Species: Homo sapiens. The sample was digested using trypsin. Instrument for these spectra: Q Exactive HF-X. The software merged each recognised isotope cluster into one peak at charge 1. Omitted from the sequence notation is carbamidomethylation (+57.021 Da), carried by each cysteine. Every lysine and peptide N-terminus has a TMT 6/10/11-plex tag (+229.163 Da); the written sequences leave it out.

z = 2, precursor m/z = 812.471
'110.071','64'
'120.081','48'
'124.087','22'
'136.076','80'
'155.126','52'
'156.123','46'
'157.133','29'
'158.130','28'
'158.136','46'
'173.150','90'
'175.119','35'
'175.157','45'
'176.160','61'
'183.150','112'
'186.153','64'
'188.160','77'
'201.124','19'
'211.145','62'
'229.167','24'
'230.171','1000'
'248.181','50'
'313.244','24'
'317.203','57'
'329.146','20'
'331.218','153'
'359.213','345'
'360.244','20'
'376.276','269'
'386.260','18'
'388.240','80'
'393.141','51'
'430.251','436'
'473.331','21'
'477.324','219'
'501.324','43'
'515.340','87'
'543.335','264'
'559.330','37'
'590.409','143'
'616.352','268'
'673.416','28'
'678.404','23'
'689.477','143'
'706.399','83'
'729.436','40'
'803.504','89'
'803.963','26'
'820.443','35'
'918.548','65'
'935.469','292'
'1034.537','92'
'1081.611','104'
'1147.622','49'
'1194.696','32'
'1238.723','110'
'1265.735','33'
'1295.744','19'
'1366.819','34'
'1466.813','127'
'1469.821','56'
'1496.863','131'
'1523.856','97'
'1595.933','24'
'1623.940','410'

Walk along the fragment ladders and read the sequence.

Neutral mass 1622.927 Da (precursor m/z 812.471, 2+).

Reading from the C-terminal end, the y series starts at water plus a proton (19.018):
y1 376.276: +357.258 = K(+229.16)
y2 477.324: +101.048 = T
y3 590.409: +113.085 = L/I
y4 689.477: +99.068 = V
y6 918.548: +229.071 = a gap that may be D + N (this step gives no order)
y7 1081.611: +163.063 = Y
y8 1194.696: +113.085 = L/I
y9 1265.735: +71.039 = A
Step from the last y ion to MH+: 358.20 = E with the terminal +229.16

The b ladder begins at 1.007 (a proton) and is read from the N-terminus:
b1 359.213: +358.206 = E with the terminal +229.16
b2 430.251: +71.038 = A
b3 543.335: +113.084 = L/I
b4 706.399: +163.064 = Y
b5 820.443: +114.044 = N
b6 935.469: +115.026 = D
b7 1034.537: +99.068 = V
b8 1147.622: +113.085 = L/I
The last b ion falls 458.30 short of MH+ minus water, which corresponds to a gap that may be K(+229.16) + T (this step gives no order)

The matching peptide is EAIYNDVLTK; 1622.929 Da is its calculated mass. The masses do not tell L from I, so that choice is not read from the ladders.

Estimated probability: 0.99
Labelled peaks:
* 376.276 = y1
* 477.324 = y2
* 590.409 = y3
* 689.477 = y4
* 918.548 = y6
* 1081.611 = y7
* 1194.696 = y8
* 1265.735 = y9
* 359.213 = b1
* 430.251 = b2
* 543.335 = b3
* 706.399 = b4
* 820.443 = b5
* 935.469 = b6
* 1034.537 = b7
* 1147.622 = b8
* 331.218 = a1
* 515.340 = a3
* 678.404 = a4
* 803.963 = prec-17(2+)
* 1623.940 = prec
* 329.146 = int NDV
* 393.141 = int YND
* 136.076 = Y immonium
* 230.171 = tag ion